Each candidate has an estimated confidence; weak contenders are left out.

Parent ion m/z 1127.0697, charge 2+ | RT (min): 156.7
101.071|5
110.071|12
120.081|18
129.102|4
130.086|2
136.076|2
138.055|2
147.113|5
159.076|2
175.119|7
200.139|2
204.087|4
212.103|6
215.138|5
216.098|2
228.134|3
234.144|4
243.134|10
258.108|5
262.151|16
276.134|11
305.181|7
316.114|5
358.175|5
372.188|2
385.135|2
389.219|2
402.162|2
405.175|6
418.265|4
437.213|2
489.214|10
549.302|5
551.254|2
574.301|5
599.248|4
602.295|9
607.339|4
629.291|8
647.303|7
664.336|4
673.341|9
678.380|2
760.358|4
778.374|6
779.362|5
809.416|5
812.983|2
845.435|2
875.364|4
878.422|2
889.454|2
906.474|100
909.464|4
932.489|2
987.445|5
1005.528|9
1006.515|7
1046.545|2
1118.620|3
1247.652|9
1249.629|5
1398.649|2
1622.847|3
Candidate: ELFQEMNIELVPPYMIASK isolated at M+1 [75%] or ELFQEMN[+0.9840]IELVPPYMIASK [10%]
The extra dalton could be deamidation or an isotope peak.
Source protein: Actin-like protein 6A (ACTL6A, O96019)
Residues: 208-226
Taxon: Homo sapiens
Precursor neutral mass: 2252.125 Da (M+1 peak)
Marked peaks, taking the likeliest candidate:
- 101.07: imm. Q
- 120.08: imm. F
- 129.10: y1-H2O
- 130.09: y1-NH3
- 136.08: imm. Y
- 147.11: y1
- 159.08: internal-AS
- 200.14: internal-NI-CO
- 215.14: a2
- 228.13: internal-NI
- 234.14: y2
- 243.13: b2
- 258.11: internal-QE
- 276.13: internal-FQ
- 305.18: y3
- 358.18: internal-PPY
- 372.19: b3-H2O
- 389.22: internal-LFQ
- 405.18: internal-FQE
- 418.27: y4
- 489.21: internal-PPYM
- 549.30: y5
- 602.30: internal-PPYMI
- 629.29: b5-H2O
- 647.30: b5
- 809.42: y7
- 875.36: b7-NH3
- 889.45: y8-NH3
- 906.47: y8
- 1118.62: y10
- 1247.65: y11

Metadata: This one is from Homo sapiens. The sample: strain: primary erythroid progenitor (CFU-E) cells; material: whole cell lysate; clinical group: healthy donor; treatment: unstimulated, growth factor deprived; method: label-free LC-MS/MS, Q Exactive. enzyme=trypsin. Fragmentation was done with HCD.